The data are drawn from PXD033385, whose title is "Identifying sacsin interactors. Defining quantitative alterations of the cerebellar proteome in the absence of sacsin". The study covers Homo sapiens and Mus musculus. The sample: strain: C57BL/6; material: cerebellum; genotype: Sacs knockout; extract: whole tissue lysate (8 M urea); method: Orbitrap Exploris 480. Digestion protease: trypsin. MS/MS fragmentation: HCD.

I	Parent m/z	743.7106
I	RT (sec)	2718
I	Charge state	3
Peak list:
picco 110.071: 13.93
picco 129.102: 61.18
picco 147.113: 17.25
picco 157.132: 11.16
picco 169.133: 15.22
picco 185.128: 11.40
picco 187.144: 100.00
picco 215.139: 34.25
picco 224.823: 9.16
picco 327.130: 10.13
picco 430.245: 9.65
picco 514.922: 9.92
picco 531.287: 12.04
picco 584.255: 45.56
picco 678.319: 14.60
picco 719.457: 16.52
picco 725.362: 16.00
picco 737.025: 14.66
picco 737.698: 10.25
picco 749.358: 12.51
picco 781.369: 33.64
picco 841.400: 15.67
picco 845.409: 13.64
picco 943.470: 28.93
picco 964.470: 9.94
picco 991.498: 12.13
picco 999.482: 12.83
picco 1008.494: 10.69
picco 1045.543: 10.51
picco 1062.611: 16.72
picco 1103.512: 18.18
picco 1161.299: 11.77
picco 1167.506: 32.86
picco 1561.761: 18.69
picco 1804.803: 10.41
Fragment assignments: 430.245 is y(4) | 531.287 is y(5) | 678.319 is y(6) | 841.400 is y(7) | 1167.506 is y(10) | 584.255 is y(10)^2 | 1561.761 is y(14) | 781.369 is y(14)^2 | 845.409 is y(15)^2 | 943.470 is y(17)^2 | 215.139 is b(2) | 1062.611 is b(10) | 1103.512 is y(10)-64 | 999.482 is y(18)-17^2 | 187.144 is a(2) | 737.698 is p-18^3 | 327.130 is int(PND)
Likeliest peptide: TLEPVKPPTVPNDYM(ox)TSPAR
Certainty: fairly confident, 90%
Share of listed intensity explained: 61%
Cleavages seen: 9 of 19
Observed mass: 2228.110 Da
Order not shown by the fragments: T1-L2, P4-V5, P7-V10, P11-D13, S17-R20